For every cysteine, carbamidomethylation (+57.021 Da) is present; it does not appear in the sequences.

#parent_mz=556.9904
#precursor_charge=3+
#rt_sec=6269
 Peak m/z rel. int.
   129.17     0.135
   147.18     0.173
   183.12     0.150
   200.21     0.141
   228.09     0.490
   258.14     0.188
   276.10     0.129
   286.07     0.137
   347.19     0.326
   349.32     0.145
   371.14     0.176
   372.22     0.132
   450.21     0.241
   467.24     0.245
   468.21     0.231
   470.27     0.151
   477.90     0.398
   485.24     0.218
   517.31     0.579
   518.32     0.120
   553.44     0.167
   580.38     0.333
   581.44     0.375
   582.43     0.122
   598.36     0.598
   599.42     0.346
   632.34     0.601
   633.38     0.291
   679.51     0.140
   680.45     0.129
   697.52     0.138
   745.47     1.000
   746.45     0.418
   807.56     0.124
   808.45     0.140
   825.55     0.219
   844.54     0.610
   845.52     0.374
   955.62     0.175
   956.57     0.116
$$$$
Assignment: QVGSLIVQVLDGIAEK (0.99)
Elemental formula: C74H129N19O24
Monoisotopic mass: 1667.9458 Da
Mass error: +2.1 ppm
Intensity explained: 71%
Protein's organism: Methylorubrum extorquens
Measured neutral mass: 1667.949 Da
Peak assignments: 147.18 is y1, 276.10 is y2, 347.19 is y3, 517.31 is y5, 632.34 is y6, 745.47 is y7, 844.54 is y8, 228.09 is b2, 485.24 is b5, 598.36 is b6, 349.32 is b7^2+, 825.55 is b8, 129.17 is y1-H2O, 258.14 is y2-H2O, 467.24 is b5-H2O, 580.38 is b6-H2O, 679.51 is b7-H2O, 808.45 is b8-NH3, 200.21 is a2, 697.52 is b7 or b14^2+, 518.32 is y5 isotope, 633.38 is y6 isotope, 746.45 is y7 isotope, 845.52 is y8 isotope

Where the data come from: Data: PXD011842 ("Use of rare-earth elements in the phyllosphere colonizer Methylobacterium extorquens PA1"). Origin (species): Methylorubrum extorquens PA1. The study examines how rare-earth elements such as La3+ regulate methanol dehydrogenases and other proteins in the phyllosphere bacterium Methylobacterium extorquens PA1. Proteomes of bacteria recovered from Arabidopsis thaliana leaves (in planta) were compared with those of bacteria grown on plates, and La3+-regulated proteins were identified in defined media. Sample details: strain: PA1; material: bacterial cells. Cleaved with trypsin. The mass spectrometer used was Orbitrap Fusion, with HCD as the fragmentation method. The fragment scans are low resolution (about ±0.5 m/z).